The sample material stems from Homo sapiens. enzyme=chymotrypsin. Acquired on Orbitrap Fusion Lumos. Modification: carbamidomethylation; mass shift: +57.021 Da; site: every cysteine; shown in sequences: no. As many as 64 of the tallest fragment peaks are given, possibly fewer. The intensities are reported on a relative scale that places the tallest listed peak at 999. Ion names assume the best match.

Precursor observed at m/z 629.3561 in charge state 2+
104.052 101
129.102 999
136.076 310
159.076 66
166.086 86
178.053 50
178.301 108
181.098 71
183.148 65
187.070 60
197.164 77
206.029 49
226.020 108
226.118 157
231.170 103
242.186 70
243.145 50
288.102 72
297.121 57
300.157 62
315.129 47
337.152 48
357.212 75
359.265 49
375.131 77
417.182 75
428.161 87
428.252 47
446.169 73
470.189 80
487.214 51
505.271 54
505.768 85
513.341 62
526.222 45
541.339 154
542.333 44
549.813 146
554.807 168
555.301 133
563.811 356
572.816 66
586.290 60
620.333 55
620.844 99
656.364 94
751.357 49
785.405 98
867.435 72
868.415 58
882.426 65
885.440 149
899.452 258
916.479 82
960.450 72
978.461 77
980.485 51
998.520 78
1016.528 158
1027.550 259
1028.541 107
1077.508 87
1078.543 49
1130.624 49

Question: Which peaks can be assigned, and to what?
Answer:
- y2, 231.170
- y3, 359.265
- y9, 1016.528
- b2, 242.186
- b3, 357.212
- b4, 428.252
- b5, 541.339
- b6, 656.364
- b7, 785.405
- b8, 899.452
- b9, 1027.550
- b10^2, 563.811
- y9-H2O, 998.520
- b8-NH3, 882.426
- b9-H2O^2, 505.271
- b9-NH3^2, 505.768
- b10-H2O^2, 554.807
- b10-NH3^2, 555.301
- a5, 513.341
- precursor-NH3^2, 620.844
- int(IDA), 300.157
- int(N[+0.9840]ENK), 487.214

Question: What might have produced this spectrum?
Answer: KIDALN[+0.9840]ENKVL
Estimated probability: 0.98

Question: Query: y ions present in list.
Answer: y2, y3 and y9.

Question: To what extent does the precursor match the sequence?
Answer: That is an error of 0.0 ppm, since the calculated m/z is 629.3561.

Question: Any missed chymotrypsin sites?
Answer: The count is 1, after L5.